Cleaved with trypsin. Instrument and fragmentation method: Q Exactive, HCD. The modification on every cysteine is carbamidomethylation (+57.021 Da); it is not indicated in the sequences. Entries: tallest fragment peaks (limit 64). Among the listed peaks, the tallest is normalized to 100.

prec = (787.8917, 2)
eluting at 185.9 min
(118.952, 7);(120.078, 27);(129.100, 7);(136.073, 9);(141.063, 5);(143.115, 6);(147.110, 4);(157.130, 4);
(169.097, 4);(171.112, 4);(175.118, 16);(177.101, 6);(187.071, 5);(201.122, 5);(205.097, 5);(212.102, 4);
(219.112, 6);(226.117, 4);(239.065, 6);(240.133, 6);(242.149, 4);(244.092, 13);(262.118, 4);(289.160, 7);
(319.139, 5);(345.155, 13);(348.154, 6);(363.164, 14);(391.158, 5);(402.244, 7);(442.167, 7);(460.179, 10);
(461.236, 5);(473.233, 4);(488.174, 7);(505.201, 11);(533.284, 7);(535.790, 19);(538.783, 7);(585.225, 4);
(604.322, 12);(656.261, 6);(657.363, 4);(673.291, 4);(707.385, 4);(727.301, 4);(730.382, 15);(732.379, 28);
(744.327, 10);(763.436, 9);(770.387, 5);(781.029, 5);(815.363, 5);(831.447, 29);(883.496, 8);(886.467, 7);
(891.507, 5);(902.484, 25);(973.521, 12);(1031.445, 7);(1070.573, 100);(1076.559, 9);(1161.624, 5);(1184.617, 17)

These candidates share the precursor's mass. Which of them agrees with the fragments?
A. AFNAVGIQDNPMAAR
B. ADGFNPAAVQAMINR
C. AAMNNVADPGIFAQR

Answer: B

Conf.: 99%
Assignments: {"120.078": "imm F", "169.097": "PA internal", "171.112": "AV internal", "175.118": "y1", "177.101": "GF-CO internal", "187.071": "b2", "205.097": "GF internal", "212.102": "NP internal", "240.133": "PAA internal", "242.149": "AAV internal", "244.092": "b3", "262.118": "FN internal", "289.160": "y2", "319.139": "GFN internal", "363.164": "a4", "391.158": "b4", "402.244": "y3", "488.174": "b5-NH3", "505.201": "b5", "533.284": "y4", "535.790": "y10(2+)", "585.225": "b6-NH3", "604.322": "y5", "656.261": "b7-NH3", "673.291": "b7", "727.301": "b8-NH3", "732.379": "y6", "744.327": "b8", "831.447": "y7", "902.484": "y8", "973.521": "y9", "1070.573": "y10", "1184.617": "y11"}